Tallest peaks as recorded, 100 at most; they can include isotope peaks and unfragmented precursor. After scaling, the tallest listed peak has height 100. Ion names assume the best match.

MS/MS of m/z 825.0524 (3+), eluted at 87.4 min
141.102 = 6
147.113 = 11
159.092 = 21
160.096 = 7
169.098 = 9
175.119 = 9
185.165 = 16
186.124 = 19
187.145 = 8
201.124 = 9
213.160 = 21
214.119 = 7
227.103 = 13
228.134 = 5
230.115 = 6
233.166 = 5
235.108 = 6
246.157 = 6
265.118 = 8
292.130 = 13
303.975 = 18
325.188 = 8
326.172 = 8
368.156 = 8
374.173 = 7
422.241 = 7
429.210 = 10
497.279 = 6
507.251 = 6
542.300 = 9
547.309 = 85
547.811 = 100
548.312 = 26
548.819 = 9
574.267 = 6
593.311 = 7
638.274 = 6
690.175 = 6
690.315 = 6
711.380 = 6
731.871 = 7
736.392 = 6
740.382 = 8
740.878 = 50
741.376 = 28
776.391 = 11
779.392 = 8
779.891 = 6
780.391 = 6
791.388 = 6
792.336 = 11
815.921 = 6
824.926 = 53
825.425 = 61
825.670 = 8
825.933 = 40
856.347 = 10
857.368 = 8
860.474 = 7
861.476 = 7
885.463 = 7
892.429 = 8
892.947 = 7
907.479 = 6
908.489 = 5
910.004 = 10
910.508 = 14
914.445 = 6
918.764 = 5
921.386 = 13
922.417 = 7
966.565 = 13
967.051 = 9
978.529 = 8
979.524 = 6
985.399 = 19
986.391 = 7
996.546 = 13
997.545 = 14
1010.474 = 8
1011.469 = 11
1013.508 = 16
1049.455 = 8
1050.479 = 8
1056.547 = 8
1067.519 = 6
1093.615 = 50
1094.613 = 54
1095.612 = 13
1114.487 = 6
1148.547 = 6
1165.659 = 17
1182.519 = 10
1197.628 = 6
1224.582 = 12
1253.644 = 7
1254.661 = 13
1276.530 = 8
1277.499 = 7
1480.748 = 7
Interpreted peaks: 175.119 -> y1, 246.157 -> y2, 638.274 -> y5, 856.347 -> y7, 985.399 -> y8, 1276.530 -> y10, 213.160 -> b2, 1013.508 -> b9, 1197.628 -> b11, 921.386 -> y8-CH4SO, 1049.455 -> y9-CH4SO, 185.165 -> a2
Putative peptide: LVVTQEDVELAYQEAM[+15.9949]M[+15.9949]NMAR (toss-up); alternatively LVVTQEDVELAYQEAM[+15.9949]MNM[+15.9949]AR (toss-up)

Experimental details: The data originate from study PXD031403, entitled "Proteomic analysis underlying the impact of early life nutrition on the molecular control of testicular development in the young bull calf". This sample is of Bos taurus origin. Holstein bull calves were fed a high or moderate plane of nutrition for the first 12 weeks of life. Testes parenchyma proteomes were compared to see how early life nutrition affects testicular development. Conditions of this sample: material: testes parenchyma. Protease: trypsin. Instrument: Q Exactive, HCD.